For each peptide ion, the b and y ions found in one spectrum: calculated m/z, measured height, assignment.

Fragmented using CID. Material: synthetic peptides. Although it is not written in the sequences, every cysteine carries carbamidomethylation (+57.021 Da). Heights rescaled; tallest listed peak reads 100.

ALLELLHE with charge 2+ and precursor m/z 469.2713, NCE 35
(148.060, 3%) <y1>
(185.128, 32%) <b2>
(285.119, 19%) <y2>
(298.213, 15%) <b3>
(377.211, 40%) <y6^2+>
(395.745, 4%) <b7^2+>
(398.203, 20%) <y3>
(427.255, 12%) <b4>
(433.753, 4%) <y7^2+>
(511.287, 22%) <y4>
(540.339, 14%) <b5>
(640.330, 44%) <y5>
(653.423, 15%) <b6>
(753.414, 100%) <y6>
(790.482, 10%) <b7>

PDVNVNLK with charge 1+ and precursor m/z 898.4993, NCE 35
(312.155, 6%) <b3>
(374.240, 18%) <y3>
(426.198, 16%) <b4>
(473.308, 11%) <y4>
(525.267, 30%) <b5>
(587.351, 13%) <y5>
(639.310, 16%) <b6>
(686.420, 100%) <y6>
(752.394, 42%) <b7>
(801.446, 4%) <y7>

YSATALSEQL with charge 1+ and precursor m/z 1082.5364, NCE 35
(476.235, 8%) <y4>
(494.225, 4%) <b5>
(589.319, 51%) <y5>
(607.309, 30%) <b6>
(660.356, 9%) <y6>
(694.341, 9%) <b7>
(761.404, 11%) <y7>
(823.383, 31%) <b8>
(832.441, 9%) <y8>
(919.473, 2%) <y9>
(951.442, 100%) <b9>

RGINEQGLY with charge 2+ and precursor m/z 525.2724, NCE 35
(182.081, 39%) <y1>
(295.165, 5%) <y2>
(327.214, 2%) <b3>
(352.187, 6%) <y3>
(378.193, 7%) <b7^2+>
(434.735, 64%) <b8^2+>
(441.257, 4%) <b4>
(480.245, 6%) <y4>
(570.299, 7%) <b5>
(609.288, 2%) <y5>
(698.358, 15%) <b6>
(723.331, 2%) <y6>
(755.379, 20%) <b7>
(868.464, 100%) <b8>

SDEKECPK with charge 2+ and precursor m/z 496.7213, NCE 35
(147.113, 1%) <y1>
(203.066, 9%) <b2>
(244.166, 9%) <y2>
(295.127, 1%) <b5^2+>
(331.171, 5%) <y5^2+>
(332.109, 4%) <b3>
(375.142, 3%) <b6^2+>
(395.692, 100%) <y6^2+>
(404.196, 12%) <y3>
(423.669, 2%) <b7^2+>
(453.205, 13%) <y7^2+>
(460.204, 7%) <b4>
(533.239, 19%) <y4>
(589.246, 7%) <b5>
(661.334, 17%) <y5>
(749.277, 10%) <b6>
(790.376, 10%) <y6>
(846.330, 2%) <b7>

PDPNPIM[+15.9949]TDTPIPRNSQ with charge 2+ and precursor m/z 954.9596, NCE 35
(424.183, 3%) <b4>
(504.252, 1%) <y4>
(601.305, 35%) <y5>
(634.320, 2%) <b6>
(743.372, 14%) <y13^2+>
(781.355, 4%) <b7>
(800.393, 1%) <y14^2+>
(811.442, 16%) <y7>
(838.409, 3%) <b15^2+>
(848.920, 100%) <y15^2+>
(882.403, 5%) <b8>
(906.433, 4%) <y16^2+>
(912.490, 28%) <y8>
(997.430, 13%) <b9>
(1027.517, 5%) <y9>
(1098.477, 5%) <b10>
(1128.564, 9%) <y10>
(1275.600, 7%) <y11>
(1308.614, 10%) <b12>
(1485.737, 13%) <y13>

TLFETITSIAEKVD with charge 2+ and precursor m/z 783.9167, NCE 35
(233.113, 3%) <y2>
(361.208, 12%) <y3>
(362.207, 4%) <b3>
(490.251, 8%) <y4>
(491.250, 7%) <b4>
(561.288, 23%) <y5>
(592.298, 5%) <b5>
(667.864, 89%) <b12^2+>
(674.372, 9%) <y6>
(676.851, 13%) <y12^2+>
(705.382, 20%) <b6>
(717.398, 100%) <b13^2+>
(761.404, 17%) <y7>
(806.429, 10%) <b7>
(862.452, 19%) <y8>
(893.461, 4%) <b8>
(975.536, 7%) <y9>
(1006.546, 15%) <b9>
(1076.583, 7%) <y10>
(1077.583, 12%) <b10>
(1205.626, 6%) <y11>
(1206.625, 37%) <b11>
(1334.720, 38%) <b12>
(1352.694, 7%) <y12>

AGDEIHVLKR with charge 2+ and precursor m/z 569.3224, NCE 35
(175.119, 12%) <y1>
(244.093, 12%) <b3>
(303.214, 10%) <y2>
(312.143, 2%) <b6^2+>
(326.716, 26%) <y5^2+>
(373.135, 26%) <b4>
(383.258, 36%) <y6^2+>
(416.298, 40%) <y3>
(447.780, 30%) <y7^2+>
(482.267, 22%) <b9^2+>
(486.219, 10%) <b5>
(505.293, 26%) <y8^2+>
(515.366, 44%) <y4>
(533.804, 14%) <y9^2+>
(623.278, 22%) <b6>
(652.425, 100%) <y5>
(722.347, 28%) <b7>
(765.509, 38%) <y6>
(835.431, 18%) <b8>
(894.552, 8%) <y7>
(963.526, 14%) <b9>
(1009.579, 4%) <y8>

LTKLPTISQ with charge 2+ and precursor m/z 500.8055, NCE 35
(147.076, 13%) <y1>
(215.139, 29%) <b2>
(234.108, 55%) <y2>
(327.713, 2%) <b6^2+>
(343.234, 35%) <b3>
(347.193, 6%) <y3>
(384.255, 2%) <b7^2+>
(393.740, 3%) <y7^2+>
(427.771, 12%) <b8^2+>
(444.263, 3%) <y8^2+>
(448.240, 5%) <y4>
(456.318, 75%) <b4>
(545.293, 100%) <y5>
(553.371, 13%) <b5>
(654.419, 11%) <b6>
(658.377, 33%) <y6>
(767.503, 90%) <b7>
(786.472, 63%) <y7>
(854.535, 50%) <b8>
(887.520, 14%) <y8>

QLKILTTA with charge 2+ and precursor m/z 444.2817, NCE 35
(191.103, 94%) <y2>
(242.150, 26%) <b2>
(292.150, 68%) <y3>
(370.245, 6%) <b3>
(380.252, 3%) <y7^2+>
(399.758, 100%) <b7^2+>
(405.234, 39%) <y4>
(483.329, 3%) <b4>
(518.318, 13%) <y5>
(596.413, 29%) <b5>
(646.413, 52%) <y6>
(697.461, 45%) <b6>
(759.497, 3%) <y7>
(798.508, 6%) <b7>

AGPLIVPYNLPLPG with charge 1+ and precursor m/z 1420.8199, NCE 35
(452.287, 2%) <b5>
(551.355, 10%) <b6>
(648.408, 3%) <b7>
(811.471, 7%) <b8>
(870.472, 66%) <y8>
(925.514, 8%) <b9>
(969.540, 13%) <y9>
(1038.598, 100%) <b10>
(1082.625, 3%) <y10>
(1135.651, 1%) <b11>
(1248.735, 63%) <b12>
(1292.761, 9%) <y12>
(1345.788, 4%) <b13>

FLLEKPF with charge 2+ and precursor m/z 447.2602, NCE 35
(261.160, 46%) <b2>
(263.139, 2%) <y2>
(317.184, 2%) <y5^2+>
(374.244, 9%) <b3>
(391.234, 3%) <y3>
(503.286, 2%) <b4>
(520.277, 15%) <y4>
(633.361, 100%) <y5>
(746.445, 3%) <y6>

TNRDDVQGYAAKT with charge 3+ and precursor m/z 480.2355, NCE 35
(195.621, 4%) <y4^2+>
(244.117, 4%) <b4^2+>
(248.160, 13%) <y2>
(277.153, 13%) <y5^2+>
(301.630, 7%) <b5^2+>
(305.663, 6%) <y6^2+>
(319.198, 19%) <y3>
(351.164, 20%) <b6^2+>
(369.693, 9%) <y7^2+>
(372.199, 17%) <b3>
(390.235, 78%) <y4>
(415.194, 65%) <b7^2+>
(443.704, 37%) <b8^2+>
(487.226, 4%) <b4>
(525.236, 37%) <b9^2+>
(534.254, 4%) <y10^2+>
(553.298, 39%) <y5>
(560.755, 19%) <b10^2+>
(596.273, 26%) <b11^2+>
(602.253, 15%) <b5>
(610.320, 100%) <y6>
(612.304, 59%) <y11^2+>
(660.321, 52%) <b12^2+>
(669.326, 9%) <y12^2+>
(701.321, 13%) <b6>
(738.378, 7%) <y7>
(829.380, 9%) <b7>
(886.401, 9%) <b8>
(1049.465, 2%) <b9>
(1191.539, 13%) <b11>

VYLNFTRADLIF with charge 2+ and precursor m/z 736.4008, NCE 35
(263.139, 2%) <b2>
(279.170, 9%) <y2>
(376.223, 1%) <b3>
(392.254, 1%) <y3>
(490.266, 1%) <b4>
(507.281, 2%) <y4>
(540.777, 18%) <b9^2+>
(597.319, 100%) <b10^2+>
(637.334, 3%) <b5>
(653.861, 79%) <b11^2+>
(835.467, 5%) <y7>
(894.483, 6%) <b7>
(965.520, 4%) <b8>
(982.536, 3%) <y8>
(1080.547, 14%) <b9>
(1096.579, 4%) <y9>
(1193.631, 63%) <b10>
(1209.663, 4%) <y10>
(1306.715, 4%) <b11>